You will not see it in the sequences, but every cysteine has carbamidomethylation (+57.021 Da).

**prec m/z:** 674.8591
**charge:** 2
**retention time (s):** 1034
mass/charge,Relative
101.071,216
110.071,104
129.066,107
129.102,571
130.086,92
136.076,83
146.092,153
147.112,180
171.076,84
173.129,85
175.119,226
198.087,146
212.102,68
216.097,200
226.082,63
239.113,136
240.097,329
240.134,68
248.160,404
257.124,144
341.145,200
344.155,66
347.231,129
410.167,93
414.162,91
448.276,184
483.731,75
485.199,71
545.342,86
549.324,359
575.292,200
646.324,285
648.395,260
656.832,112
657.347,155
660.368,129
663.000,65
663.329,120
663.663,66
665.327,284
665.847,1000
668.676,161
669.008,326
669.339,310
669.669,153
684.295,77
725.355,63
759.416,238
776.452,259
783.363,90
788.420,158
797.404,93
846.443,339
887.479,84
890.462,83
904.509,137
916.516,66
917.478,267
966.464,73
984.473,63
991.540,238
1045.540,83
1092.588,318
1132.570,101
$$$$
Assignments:
y1 147.112
y2 248.160
y3 347.231
y4 448.276
y5 549.324
y6 648.395
y7 776.452
y8 904.509
y9 991.540
y10 1092.588
b2 257.124
y1-H2O 129.102
y1-NH3 130.086
y8-NH3 887.479
b2-H2O 239.113
b2-NH3 240.097
b3-NH3 341.145
b6-NH3 684.295
b7-NH3 783.363
b9-H2O 984.473
a1 101.071
prec-H2O^2 665.847
internal-SQ-H2O 198.087
internal-SQ 216.097
internal-SQQ 344.155
Likeliest peptide: QQTSQQVTTVTK (0.99)
Theoretical neutral mass: 1347.6994 Da | Error: +3.1 ppm | Intensity explained: 52% | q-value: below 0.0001 | Order not shown by the fragments: none

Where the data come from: Sample from Nasonia vitripennis. Enzyme: trypsin. Measurements were performed with Q Exactive HF as the instrument.